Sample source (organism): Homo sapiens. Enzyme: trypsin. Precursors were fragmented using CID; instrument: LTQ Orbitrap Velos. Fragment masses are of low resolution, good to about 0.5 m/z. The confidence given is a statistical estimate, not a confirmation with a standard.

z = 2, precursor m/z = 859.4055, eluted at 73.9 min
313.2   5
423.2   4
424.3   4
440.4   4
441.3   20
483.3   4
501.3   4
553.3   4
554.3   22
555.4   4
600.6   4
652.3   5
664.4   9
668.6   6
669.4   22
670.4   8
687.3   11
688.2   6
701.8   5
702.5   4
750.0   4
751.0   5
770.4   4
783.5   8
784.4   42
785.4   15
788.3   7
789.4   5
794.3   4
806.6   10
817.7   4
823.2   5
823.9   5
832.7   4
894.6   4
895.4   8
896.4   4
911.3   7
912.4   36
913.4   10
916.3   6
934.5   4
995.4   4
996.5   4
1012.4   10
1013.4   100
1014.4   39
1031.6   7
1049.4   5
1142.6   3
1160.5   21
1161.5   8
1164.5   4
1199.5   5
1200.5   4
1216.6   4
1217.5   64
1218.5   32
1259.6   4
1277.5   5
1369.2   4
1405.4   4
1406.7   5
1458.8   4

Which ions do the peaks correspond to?
y3+ = 313.2; y4+ = 441.3; y5+ = 554.3; y6+ = 669.4; y7+ = 784.4; y8+ = 912.4; y9+ = 1013.4; y10+ = 1160.5; y11+ = 1217.5; y13++ = 701.8; b5+ = 501.3; b8+ = 806.6; b9+ = 934.5; b10+ = 1049.4; b11+ = 1164.5; b12+ = 1277.5; b13+ = 1405.4; y4-H2O+ = 423.2; y6-NH3+ = 652.3; y8-NH3+ = 895.4; y9-H2O+ = 995.4; y9-NH3+ = 996.5; y10-H2O+ = 1142.6; y11-H2O+ = 1199.5; y12-H2O++ = 664.4; b5-H2O+ = 483.3; b7-H2O+ = 687.3; b8-H2O+ = 788.3; b9-H2O+ = 916.3; b12-H2O+ = 1259.6; b14-H2O+ = 1458.8; y5+ M+1 = 555.4; y6+ M+1 = 670.4; y7+ M+1 = 785.4; y8-NH3+ M+1 = 896.4; y8+ M+1 = 913.4; y9+ M+1 = 1014.4; y10+ M+1 = 1161.5; y11+ M+1 = 1218.5

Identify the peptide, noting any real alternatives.
1. LSDGQGFTQDDIQAGR[Label:13C(6)15N(4)] (confidence 99%)

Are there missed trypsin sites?
There are none.

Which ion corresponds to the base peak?
At m/z 1013.4 the ion is y9+, which denotes the last 9 residues (TQDDIQAGR), charge 1+.

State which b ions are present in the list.
b5, b8, b9, b10, b11, b12 and b13.

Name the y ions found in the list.
y3, y4, y5, y6, y7, y8, y9, y10, y11 and y13.